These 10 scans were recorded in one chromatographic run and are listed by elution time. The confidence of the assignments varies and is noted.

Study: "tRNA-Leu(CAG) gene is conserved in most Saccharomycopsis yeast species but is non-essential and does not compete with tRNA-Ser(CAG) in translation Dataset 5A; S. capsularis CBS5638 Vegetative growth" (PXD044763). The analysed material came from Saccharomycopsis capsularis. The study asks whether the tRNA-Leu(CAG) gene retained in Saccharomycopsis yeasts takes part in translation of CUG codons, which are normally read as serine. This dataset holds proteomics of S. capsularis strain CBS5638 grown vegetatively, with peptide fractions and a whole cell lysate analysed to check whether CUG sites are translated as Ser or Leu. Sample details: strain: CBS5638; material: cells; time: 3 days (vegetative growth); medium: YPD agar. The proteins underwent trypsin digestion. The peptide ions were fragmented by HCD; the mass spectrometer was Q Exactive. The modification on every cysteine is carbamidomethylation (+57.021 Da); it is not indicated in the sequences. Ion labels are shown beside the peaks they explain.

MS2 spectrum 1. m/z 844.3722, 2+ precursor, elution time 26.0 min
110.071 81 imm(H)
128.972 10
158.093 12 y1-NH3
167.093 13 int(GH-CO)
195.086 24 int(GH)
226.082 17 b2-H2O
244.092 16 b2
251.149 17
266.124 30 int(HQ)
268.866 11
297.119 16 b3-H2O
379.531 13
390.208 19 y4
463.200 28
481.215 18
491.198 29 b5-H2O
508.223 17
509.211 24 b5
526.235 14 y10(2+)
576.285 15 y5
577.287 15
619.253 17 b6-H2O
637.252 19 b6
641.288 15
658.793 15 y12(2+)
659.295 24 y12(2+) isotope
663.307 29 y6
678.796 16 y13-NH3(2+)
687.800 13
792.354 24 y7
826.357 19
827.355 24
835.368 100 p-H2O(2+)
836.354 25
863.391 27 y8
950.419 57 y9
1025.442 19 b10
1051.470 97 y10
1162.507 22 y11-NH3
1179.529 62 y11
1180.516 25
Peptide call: ENAGHQTSAESWGTGR
Reliability: very high
Elemental formula: C68H102N24O27
Calculated mass: 1686.7346 Da

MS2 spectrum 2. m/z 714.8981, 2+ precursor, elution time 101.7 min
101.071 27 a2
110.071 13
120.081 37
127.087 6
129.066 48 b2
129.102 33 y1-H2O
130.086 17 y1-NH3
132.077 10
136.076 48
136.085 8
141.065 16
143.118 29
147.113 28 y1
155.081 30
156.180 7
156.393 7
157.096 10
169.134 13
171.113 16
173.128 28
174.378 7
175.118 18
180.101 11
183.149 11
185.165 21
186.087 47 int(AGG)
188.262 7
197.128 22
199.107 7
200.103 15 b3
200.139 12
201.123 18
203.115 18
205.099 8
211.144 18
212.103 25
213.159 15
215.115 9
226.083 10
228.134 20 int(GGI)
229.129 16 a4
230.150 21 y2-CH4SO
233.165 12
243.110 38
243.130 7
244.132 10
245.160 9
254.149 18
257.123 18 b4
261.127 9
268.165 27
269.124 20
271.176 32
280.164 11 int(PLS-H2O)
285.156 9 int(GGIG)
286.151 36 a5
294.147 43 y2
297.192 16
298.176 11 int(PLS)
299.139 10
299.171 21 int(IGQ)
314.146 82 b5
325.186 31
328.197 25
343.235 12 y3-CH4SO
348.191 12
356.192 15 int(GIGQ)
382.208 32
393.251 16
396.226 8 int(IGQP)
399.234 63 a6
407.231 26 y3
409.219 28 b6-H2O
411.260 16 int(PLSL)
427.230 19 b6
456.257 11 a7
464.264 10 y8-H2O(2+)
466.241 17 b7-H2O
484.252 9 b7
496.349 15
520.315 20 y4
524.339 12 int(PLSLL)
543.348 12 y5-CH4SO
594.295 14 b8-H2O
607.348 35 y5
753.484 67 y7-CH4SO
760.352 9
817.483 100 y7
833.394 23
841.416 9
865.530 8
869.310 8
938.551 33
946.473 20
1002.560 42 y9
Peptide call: GAAGGIGQPLSLLM[Oxidation]K
Reliability: very high
Elemental formula: C62H109N17O19S
Calculated mass: 1427.7806 Da

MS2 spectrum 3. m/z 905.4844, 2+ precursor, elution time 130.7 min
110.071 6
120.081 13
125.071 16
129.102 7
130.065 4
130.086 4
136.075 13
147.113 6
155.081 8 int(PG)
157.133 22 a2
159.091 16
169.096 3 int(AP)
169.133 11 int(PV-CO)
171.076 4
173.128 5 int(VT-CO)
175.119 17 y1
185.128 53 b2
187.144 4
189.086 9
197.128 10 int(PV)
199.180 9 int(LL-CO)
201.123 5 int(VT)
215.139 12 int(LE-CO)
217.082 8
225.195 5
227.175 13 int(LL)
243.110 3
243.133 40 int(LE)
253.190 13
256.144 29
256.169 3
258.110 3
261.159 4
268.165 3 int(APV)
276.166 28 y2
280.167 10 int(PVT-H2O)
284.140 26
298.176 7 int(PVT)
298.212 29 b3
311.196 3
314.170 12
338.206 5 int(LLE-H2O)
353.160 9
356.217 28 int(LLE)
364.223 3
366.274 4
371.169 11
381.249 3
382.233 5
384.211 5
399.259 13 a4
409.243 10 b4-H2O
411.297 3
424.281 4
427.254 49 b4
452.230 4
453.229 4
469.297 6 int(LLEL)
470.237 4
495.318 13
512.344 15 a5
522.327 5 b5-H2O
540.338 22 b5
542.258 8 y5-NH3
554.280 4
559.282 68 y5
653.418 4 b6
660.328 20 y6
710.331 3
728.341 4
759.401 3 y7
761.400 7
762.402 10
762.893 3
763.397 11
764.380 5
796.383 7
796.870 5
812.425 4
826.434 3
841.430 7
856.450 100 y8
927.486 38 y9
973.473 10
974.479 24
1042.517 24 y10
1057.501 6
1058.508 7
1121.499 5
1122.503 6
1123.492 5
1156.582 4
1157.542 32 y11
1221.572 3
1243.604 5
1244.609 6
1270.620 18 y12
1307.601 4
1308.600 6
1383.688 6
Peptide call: ALLELLDDAPVTPGETR
Reliability: very high
Elemental formula: C79H132N20O28
Calculated mass: 1808.9520 Da

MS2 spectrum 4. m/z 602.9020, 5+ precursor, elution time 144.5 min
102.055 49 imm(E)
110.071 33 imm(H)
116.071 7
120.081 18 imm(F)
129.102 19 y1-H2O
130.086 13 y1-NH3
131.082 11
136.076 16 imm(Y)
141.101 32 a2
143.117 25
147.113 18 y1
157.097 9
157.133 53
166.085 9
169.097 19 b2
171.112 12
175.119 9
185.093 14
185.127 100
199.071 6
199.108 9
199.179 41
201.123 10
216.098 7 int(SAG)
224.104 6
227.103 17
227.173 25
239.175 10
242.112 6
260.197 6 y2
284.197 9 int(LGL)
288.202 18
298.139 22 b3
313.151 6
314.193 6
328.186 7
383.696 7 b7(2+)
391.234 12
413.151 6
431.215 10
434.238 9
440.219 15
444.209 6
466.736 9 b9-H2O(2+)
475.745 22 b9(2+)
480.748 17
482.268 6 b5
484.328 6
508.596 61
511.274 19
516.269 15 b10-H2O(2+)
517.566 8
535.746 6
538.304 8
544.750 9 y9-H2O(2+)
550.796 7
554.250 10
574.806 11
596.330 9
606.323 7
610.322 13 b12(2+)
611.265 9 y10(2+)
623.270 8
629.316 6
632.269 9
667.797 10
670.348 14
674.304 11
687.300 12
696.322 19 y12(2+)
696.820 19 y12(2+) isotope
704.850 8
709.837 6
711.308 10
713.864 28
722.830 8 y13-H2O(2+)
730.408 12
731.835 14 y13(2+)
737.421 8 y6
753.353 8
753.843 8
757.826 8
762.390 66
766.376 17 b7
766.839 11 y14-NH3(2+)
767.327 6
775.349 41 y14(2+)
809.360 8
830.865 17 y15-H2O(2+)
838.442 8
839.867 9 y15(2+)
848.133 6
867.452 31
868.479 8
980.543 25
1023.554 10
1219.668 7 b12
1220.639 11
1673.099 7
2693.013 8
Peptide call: APEALFHPSVLGLESAGIDETTYNSILK with a potassium ion in place of a proton (+37.956 Da); the site is not settled
Reliability: high

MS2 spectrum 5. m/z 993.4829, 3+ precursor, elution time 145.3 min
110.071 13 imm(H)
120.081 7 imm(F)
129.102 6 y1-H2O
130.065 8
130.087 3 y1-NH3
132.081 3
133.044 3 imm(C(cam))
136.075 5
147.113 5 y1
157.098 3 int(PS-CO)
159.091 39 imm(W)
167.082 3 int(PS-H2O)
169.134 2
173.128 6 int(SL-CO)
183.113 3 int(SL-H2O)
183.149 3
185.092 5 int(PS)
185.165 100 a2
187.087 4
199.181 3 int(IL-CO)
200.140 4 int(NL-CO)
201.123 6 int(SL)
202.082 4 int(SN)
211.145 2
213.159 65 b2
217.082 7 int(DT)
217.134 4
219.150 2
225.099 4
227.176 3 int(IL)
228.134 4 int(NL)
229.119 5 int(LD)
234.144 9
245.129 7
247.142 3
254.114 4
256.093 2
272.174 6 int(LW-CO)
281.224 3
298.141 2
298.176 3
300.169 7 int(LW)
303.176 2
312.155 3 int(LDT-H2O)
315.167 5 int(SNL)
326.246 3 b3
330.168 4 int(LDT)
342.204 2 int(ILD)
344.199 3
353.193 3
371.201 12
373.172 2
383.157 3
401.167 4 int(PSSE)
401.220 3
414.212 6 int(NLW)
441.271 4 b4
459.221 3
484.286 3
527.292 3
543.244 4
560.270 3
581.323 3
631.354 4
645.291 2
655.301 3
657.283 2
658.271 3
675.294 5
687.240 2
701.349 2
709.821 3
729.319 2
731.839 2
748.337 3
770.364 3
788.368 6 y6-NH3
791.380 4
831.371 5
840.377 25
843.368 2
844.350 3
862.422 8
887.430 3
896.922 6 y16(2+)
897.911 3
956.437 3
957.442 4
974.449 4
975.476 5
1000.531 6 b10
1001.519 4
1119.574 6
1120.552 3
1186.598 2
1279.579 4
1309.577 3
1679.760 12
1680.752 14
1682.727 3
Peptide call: VILDTGSSNLWVPSSECGSLACFLHTK
Reliability: low

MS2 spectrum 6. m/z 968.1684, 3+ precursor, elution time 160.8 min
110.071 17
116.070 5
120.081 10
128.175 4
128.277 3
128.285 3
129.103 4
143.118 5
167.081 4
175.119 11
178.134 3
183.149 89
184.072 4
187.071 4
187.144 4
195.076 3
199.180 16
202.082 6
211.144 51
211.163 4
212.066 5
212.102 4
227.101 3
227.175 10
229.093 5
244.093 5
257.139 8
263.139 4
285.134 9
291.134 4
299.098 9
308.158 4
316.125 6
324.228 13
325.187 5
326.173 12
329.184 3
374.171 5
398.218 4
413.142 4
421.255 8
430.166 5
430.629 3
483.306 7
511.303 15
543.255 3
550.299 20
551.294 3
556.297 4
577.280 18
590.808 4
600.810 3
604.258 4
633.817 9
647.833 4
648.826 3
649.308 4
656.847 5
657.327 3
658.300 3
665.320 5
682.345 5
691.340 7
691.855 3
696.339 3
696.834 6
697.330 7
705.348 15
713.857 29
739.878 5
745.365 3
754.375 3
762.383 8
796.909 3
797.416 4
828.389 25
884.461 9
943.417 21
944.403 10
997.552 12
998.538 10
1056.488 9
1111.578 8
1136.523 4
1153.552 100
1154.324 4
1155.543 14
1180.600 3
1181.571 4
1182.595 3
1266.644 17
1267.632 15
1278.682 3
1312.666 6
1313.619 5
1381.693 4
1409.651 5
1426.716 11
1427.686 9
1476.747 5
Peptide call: not identified

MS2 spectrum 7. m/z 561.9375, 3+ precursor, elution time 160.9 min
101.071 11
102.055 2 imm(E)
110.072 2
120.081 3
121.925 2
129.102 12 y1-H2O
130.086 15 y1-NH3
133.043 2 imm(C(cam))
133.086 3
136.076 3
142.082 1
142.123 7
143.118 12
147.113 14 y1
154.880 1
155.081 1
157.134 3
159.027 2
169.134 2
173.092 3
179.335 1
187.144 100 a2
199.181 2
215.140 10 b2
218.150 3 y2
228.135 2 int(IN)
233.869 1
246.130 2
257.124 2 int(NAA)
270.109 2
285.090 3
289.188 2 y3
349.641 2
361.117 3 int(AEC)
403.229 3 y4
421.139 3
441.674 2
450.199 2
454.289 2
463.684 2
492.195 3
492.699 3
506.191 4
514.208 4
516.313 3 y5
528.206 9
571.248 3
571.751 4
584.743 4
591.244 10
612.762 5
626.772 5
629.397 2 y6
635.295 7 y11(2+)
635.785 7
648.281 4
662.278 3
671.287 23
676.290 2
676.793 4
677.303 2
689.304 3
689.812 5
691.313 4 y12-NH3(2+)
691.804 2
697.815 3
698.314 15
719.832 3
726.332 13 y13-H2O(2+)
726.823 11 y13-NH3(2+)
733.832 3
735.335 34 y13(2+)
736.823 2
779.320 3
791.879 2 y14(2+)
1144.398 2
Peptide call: TIAECLAEELINAAK plus a potassium ion in place of a proton (+37.956 Da), site not determined
Reliability: high

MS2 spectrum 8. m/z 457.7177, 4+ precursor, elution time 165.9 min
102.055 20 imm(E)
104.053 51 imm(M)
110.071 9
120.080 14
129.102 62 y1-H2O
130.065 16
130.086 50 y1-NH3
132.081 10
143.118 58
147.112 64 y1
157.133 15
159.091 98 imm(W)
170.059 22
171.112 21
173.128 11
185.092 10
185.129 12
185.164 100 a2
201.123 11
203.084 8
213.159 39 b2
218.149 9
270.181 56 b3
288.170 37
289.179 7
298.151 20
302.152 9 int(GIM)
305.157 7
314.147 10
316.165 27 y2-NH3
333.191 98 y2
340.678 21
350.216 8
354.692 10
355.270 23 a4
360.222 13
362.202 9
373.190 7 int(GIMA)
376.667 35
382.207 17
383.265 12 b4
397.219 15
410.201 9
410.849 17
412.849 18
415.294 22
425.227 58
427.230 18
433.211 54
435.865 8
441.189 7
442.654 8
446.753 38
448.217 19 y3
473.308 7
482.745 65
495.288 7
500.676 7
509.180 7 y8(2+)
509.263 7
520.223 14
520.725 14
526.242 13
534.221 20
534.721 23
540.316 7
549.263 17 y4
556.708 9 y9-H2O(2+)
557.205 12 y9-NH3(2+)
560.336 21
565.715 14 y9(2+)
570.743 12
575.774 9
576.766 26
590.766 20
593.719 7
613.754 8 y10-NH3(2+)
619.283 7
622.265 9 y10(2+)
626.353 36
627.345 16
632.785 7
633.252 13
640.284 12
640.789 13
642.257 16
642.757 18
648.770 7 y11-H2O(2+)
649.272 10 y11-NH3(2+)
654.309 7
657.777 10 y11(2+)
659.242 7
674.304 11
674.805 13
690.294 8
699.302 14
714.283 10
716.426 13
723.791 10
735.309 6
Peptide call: VLGIMALLDEGETDWK with a calcium ion in place of two protons (+37.947 Da) (unlocalised)
Reliability: high

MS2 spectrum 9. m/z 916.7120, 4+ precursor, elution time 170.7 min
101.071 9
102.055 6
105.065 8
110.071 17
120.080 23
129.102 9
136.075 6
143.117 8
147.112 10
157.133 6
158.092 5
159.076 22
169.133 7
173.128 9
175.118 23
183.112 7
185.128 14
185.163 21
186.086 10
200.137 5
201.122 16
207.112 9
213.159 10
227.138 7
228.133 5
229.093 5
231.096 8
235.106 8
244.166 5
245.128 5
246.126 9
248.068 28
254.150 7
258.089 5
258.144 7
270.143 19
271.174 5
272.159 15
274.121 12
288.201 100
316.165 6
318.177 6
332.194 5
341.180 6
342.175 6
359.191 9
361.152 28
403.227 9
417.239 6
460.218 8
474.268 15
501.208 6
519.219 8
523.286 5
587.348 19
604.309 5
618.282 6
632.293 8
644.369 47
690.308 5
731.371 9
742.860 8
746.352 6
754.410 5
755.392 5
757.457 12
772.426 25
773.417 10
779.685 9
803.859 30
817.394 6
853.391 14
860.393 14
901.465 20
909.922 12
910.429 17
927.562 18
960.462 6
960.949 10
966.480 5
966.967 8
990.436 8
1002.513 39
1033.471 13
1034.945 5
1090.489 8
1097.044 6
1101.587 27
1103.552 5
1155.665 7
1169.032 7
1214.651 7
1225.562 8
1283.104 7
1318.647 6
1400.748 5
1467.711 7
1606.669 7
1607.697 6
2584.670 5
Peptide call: not identified

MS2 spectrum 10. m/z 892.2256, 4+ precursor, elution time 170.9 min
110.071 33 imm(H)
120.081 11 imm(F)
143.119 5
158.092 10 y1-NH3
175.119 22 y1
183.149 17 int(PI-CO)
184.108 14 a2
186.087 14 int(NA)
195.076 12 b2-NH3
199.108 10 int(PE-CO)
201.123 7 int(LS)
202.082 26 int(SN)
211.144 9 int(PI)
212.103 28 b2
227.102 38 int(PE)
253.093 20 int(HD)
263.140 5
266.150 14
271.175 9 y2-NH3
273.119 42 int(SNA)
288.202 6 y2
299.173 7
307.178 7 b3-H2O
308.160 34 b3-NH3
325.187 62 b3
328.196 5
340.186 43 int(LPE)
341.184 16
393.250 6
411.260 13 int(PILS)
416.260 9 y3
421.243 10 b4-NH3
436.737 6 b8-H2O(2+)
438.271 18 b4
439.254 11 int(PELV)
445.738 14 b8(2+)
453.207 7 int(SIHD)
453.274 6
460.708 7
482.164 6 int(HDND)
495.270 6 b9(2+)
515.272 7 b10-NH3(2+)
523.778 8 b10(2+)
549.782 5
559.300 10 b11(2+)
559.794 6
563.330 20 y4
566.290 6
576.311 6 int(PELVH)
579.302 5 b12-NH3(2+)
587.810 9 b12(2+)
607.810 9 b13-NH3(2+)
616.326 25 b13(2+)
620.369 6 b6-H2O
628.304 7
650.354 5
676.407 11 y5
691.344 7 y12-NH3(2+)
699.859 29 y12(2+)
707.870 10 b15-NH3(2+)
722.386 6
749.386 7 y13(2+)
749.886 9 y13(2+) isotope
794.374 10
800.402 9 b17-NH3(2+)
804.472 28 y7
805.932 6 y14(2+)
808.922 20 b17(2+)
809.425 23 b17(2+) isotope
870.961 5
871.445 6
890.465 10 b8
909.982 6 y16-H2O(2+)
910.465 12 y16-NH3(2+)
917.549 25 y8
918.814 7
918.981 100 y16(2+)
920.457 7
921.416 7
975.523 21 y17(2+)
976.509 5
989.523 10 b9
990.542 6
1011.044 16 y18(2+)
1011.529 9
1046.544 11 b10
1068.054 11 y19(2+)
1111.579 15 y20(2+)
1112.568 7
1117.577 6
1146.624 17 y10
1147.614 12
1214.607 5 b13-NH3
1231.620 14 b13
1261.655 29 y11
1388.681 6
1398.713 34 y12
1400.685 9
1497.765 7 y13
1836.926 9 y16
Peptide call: NPILSIHDVGAGGLSNALPELVHDNDLGAIFQLR
Reliability: very high
Elemental formula: C158H253N45O49
Calculated mass: 3564.8689 Da